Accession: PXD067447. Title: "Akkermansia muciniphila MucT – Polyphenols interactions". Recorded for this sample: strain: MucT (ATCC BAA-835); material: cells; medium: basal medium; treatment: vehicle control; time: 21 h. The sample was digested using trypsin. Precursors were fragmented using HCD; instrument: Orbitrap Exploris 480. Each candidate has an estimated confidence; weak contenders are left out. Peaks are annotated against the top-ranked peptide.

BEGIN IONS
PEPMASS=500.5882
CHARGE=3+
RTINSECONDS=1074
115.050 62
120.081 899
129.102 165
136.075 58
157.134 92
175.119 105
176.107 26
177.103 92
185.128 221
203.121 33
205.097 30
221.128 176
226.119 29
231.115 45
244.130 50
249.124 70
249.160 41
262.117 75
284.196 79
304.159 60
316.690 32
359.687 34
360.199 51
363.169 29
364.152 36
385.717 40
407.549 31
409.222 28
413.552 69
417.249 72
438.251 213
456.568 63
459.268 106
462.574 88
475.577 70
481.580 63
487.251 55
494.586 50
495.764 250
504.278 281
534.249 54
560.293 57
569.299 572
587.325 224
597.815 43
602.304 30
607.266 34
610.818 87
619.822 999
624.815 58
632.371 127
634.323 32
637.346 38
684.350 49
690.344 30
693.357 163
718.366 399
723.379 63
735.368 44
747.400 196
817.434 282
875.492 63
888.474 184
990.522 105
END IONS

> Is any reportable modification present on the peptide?
Nope.

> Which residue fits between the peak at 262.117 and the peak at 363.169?
The residue matching the gap of 101.052 is threonine (T), residue mass 101.048.

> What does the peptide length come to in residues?
It has 13 residues.

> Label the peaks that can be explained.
{"619.822": "y10 2+", "120.081": "F immonium", "569.299": "y9 2+", "504.278": "y4", "495.764": "y8 2+", "438.251": "y7 2+", "747.400": "y6", "221.128": "internal-FT-CO", "693.357": "y11 2+", "632.371": "y5", "175.119": "y1", "990.522": "y8", "177.103": "internal-GF-CO", "462.574": "y11 3+", "610.818": "y10-H2O 2+", "262.117": "b3", "417.249": "y3", "249.124": "internal-FT", "413.552": "y10 3+", "875.492": "y7", "481.580": "y12 3+", "115.050": "b2", "304.159": "y2", "560.293": "y9-H2O 2+", "487.251": "y4-NH3", "494.586": "precursor-H2O 3+", "244.130": "y4-NH3 2+", "684.350": "y11-H2O 2+", "231.115": "internal-FT-H2O", "364.152": "internal-TFD", "316.690": "y5 2+", "205.097": "internal-GF", "363.169": "b4"}

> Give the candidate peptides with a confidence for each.
GGFTFDKDKSIER, probability 99%
Further peaks fit a co-eluting peptide: IAVMQVQGR, charge 2, m/z 501.28; its peaks: b2 185.128, b3 284.196, y3 360.199, y4 459.268, y5 587.325, y6 718.366, y7 817.434, y8 888.474